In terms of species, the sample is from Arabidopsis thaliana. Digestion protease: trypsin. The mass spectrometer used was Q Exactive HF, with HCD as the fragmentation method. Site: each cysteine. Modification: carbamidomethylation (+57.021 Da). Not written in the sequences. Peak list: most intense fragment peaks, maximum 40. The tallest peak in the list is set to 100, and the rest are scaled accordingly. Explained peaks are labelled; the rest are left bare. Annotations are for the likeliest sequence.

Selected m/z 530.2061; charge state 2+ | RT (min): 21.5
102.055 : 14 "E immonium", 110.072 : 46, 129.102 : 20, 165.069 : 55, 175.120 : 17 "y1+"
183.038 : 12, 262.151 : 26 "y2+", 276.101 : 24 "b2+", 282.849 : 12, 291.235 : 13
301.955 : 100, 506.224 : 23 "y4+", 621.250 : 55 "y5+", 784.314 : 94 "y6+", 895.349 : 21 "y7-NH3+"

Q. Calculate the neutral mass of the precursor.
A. By the relation M = (m/z − 1.00728) × 2, M is 1058.398 Da.

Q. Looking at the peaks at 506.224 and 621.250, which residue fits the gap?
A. That is a gap of 115.026, so it matches aspartate (D) (residue mass 115.027).

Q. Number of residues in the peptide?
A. A total of 8 residues.

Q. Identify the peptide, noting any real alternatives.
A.
1. M(ox)QYDDESR, confident, 99%